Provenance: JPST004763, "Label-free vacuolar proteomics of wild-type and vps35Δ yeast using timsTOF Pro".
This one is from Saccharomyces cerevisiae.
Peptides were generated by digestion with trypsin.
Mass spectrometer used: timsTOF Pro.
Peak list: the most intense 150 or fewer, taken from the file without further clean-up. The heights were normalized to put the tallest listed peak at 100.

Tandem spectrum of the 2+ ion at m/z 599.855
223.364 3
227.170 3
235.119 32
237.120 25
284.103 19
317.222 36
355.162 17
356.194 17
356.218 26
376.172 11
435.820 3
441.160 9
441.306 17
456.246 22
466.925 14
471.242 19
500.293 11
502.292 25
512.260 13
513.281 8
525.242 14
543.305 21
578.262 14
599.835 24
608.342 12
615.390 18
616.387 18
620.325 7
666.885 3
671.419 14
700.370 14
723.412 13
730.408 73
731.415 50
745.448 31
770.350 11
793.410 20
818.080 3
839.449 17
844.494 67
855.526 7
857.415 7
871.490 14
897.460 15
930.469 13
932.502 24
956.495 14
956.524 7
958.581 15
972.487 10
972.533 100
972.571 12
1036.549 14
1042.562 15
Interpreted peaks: y4 502.292, y5 +L 615.390, y6 +D 730.408, y8 +EI 972.533, y9++ +I 543.305, b2 +LI 227.170, b3 +E 356.218, LNQ internal 356.194, IDLN internal 456.246, IEID internal 471.242, y6 isotope 731.415
Candidate peptides:
1. LIEIDLNQLK	near certain
Formula: C54H95N13O17 | Theoretical neutral mass: 1197.6969 Da | Bonds covered: 6 of 9 | Protein: Arrestin-related trafficking adapter 10 (ART10, P18634) | Residues: 395-404 | Precursor neutral mass: 1197.695 Da | Order taken from the database: N7-K10